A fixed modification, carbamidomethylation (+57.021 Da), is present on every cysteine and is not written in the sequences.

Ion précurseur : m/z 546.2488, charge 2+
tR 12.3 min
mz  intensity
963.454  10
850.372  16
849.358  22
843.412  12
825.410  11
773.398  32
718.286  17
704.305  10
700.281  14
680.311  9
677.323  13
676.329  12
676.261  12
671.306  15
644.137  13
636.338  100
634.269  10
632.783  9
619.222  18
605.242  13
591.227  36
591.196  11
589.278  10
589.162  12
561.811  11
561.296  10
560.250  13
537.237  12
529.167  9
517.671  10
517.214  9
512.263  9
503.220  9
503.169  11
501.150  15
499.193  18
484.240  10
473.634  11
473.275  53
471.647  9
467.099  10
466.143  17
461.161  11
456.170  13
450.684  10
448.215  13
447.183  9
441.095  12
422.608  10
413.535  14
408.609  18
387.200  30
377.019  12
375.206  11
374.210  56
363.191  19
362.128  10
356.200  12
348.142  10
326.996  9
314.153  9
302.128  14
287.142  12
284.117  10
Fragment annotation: y4 374.210, y5 +V 473.275, y6 +Y 636.338, y7 +H 773.398, y7++ 387.200, b4 456.170, b5 +Y 619.222, b6 +V 718.286, y4-H2O 356.200, b6-H2O 700.281, a5 591.227, prec-H2O++ 537.237
Best candidate: TGCHYVGAAR
Probability: 0.60
Not ruled out: none of these (prob. 0.40)

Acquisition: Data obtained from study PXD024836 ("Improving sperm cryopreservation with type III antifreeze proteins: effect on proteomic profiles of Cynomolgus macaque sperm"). Sample conditions: organism: Macaca fascicularis; material: sperm. Proteolytic enzyme: trypsin. The experiment used timsTOF Pro as its mass spectrometer.